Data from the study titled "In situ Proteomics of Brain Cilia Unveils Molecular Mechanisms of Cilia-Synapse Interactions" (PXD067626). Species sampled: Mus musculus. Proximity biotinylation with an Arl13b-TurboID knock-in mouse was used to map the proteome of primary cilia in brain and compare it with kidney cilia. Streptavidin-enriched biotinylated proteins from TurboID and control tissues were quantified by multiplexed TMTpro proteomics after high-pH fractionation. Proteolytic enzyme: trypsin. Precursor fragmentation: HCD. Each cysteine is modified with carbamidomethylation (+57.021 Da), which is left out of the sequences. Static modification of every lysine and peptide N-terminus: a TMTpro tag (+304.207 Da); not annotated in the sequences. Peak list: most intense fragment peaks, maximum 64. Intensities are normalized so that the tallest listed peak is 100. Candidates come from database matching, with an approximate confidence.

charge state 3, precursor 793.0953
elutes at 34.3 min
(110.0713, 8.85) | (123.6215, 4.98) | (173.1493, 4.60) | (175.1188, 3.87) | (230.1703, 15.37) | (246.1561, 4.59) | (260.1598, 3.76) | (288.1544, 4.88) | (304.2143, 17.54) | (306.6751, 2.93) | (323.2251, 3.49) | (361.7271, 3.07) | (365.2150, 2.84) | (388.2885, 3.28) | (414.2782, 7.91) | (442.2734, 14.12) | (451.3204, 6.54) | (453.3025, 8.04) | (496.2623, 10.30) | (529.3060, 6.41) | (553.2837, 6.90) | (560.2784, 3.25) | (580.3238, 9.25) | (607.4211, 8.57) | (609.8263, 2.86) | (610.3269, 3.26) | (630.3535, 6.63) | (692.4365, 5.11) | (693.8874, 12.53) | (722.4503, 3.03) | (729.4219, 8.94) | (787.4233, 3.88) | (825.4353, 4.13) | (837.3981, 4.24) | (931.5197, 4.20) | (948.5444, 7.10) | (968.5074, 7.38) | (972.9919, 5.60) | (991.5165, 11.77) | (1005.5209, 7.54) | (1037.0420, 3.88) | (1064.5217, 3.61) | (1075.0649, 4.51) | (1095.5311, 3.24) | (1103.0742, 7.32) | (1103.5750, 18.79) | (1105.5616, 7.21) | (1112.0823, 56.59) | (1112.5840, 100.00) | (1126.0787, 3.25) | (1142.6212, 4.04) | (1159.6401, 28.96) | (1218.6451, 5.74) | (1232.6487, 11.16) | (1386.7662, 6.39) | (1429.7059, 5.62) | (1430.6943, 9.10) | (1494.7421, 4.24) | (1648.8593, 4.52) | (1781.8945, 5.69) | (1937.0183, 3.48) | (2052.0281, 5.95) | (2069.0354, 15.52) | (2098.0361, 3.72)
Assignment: HSTVFDNLPNPEDRK
Certainty: 0.99
Monoisotopic mass: 2376.2683 Da
Precursor mass error: -1.8 ppm
Share of listed intensity explained: 41%
Bonds covered: 11 of 14
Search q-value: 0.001
From protein: Serotransferrin (TF, Q29443)
Protein positions: 230-244
Neutral mass: 2376.264 Da
Annotation: 110.0713 -> Imm-H | 288.1544 -> int. STV | 304.2143 -> y2^2 | 306.6751 -> b3-18^2 | 361.7271 -> y3^2 | 365.2150 -> b4^2 | 414.2782 -> a1 | 442.2734 -> b1 | 451.3204 -> y1 | 496.2623 -> b6^2 | 529.3060 -> b2 | 553.2837 -> b7^2 | 580.3238 -> y7^2 | 607.4211 -> y2 | 609.8263 -> b8^2 | 610.3269 -> b8^2 M+1 | 630.3535 -> b3 | 693.8874 -> y9^2 | 722.4503 -> y3 | 729.4219 -> b4 | 787.4233 -> precursor-17^3 | 931.5197 -> y5-17 | 948.5444 -> y5 | 968.5074 -> y14^2 | 991.5165 -> b6 | 1105.5616 -> b7 | 1142.6212 -> y7-17 | 1159.6401 -> y7 | 1218.6451 -> b8 | 1386.7662 -> y9 | 1648.8593 -> y11